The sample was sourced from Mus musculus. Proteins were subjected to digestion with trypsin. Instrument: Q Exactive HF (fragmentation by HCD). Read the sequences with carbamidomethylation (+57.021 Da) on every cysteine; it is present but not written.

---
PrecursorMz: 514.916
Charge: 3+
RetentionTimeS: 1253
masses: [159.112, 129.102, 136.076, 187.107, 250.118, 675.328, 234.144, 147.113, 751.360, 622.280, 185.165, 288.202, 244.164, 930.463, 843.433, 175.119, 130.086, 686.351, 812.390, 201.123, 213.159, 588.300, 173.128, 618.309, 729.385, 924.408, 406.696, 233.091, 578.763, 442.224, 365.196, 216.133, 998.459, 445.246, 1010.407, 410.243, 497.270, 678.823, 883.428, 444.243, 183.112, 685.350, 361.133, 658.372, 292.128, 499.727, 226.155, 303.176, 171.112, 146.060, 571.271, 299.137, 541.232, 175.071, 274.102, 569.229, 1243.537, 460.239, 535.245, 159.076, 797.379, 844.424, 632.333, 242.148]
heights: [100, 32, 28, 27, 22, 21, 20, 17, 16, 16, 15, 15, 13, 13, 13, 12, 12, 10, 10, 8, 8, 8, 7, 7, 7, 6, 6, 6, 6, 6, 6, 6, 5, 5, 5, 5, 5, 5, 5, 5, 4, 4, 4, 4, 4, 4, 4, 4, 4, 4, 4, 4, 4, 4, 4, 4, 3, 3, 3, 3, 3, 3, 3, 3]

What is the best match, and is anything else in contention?
SVISSADAHGGPTESK - very strong, 99%

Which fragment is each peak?
a2 at 159.112, y1-H2O at 129.102, b2 at 187.107, y7 at 675.328, y2 at 234.144, y1 at 147.113, y13++ at 622.280, int(VI-CO) at 185.165, y1-NH3 at 130.086, y8 at 812.390, int(IS) at 201.123, int(VI) at 213.159, int(IS-CO) at 173.128, y6 at 618.309, y8++ at 406.696, y12++ at 578.763, y2-H2O at 216.133, y10 at 998.459, y14++ at 678.823, y9 at 883.428, int(IS-H2O) at 183.112, int(SSAD) at 361.133, y10++ at 499.727, int(SS) at 175.071, int(SAD) at 274.102, y13 at 1243.537, y11++ at 535.245, int(SA) at 159.076